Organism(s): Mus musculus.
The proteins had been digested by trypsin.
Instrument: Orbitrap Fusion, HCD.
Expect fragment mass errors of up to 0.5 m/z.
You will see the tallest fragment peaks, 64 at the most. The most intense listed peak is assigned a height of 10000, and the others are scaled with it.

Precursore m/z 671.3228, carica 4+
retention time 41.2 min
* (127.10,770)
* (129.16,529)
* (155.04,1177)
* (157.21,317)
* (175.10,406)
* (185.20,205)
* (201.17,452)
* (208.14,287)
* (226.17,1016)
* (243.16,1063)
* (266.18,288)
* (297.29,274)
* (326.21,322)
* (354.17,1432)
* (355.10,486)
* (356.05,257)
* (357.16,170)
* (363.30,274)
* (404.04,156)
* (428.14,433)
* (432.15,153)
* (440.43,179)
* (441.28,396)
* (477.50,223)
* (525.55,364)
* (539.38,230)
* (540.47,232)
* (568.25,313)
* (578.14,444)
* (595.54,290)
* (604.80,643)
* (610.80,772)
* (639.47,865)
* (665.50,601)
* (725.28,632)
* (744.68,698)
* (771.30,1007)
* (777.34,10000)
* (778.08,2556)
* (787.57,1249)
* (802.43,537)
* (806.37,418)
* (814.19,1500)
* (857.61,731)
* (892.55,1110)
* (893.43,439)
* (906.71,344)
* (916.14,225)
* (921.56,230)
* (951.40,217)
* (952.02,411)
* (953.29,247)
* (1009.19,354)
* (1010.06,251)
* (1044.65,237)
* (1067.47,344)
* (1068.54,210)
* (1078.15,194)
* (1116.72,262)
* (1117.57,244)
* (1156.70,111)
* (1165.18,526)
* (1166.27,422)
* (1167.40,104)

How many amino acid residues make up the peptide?
Peptide length = 24 residues.

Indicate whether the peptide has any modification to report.
The answer is no.

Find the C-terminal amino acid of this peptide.
Arginine (R)

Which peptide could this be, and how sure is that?
GPAQPGSADAEKPFYVNVEFHHER
Reliability: almost certain

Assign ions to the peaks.
777.34 -> y20^3+, 354.17 -> b4, 787.57 -> y12^2+, 155.04 -> b2, 226.17 -> b3, 771.30 -> y20-H2O^3+ or y20-NH3^3+, 127.10 -> a2, 725.28 -> y5, 1165.18 -> y20^2+, 355.10 -> b4 isotope, 175.10 -> y1, 441.28 -> y3, 1009.19 -> y16^2+, 1067.47 -> y8, 208.14 -> b3-H2O, 1116.72 -> y19^2+, 916.14 -> y14^2+, 951.40 -> y15^2+, 1068.54 -> y8 isotope

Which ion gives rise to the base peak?
Assignment for m/z 777.34: y20^3+, i.e. the last 20 residues (PGSADAEKPFYVNVEFHHER), charge 3+.